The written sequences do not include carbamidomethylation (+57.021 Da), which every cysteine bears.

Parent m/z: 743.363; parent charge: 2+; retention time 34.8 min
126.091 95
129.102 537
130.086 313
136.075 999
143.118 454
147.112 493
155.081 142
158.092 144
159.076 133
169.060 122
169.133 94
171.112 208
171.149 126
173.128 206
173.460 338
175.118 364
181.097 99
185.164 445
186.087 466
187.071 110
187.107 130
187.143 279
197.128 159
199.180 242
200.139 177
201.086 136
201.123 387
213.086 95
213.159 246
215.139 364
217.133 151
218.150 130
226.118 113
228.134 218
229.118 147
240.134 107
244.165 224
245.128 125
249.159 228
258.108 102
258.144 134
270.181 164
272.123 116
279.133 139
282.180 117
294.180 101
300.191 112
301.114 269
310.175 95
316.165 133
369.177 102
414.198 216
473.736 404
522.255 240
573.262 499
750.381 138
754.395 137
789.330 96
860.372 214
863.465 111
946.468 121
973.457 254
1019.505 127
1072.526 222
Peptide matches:
1. NADIVLATDPDADR	tentative
2. NADLVLATDPDADR	tentative
The sequence fits with Ile and with Leu.
Fragment annotation (best match): a2+ (158.092); b2-NH3+ (169.060); y1+ (175.118); b2+ (186.087); b3+ (301.114); b4+ (414.198); y5+ (573.262); y7+ (789.330); y8+ (860.372); y9+ (973.457); y10+ (1072.526)

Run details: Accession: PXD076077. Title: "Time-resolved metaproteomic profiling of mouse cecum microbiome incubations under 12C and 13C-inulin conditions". Protease used: trypsin. Instrument: Orbitrap Fusion; fragmentation: HCD.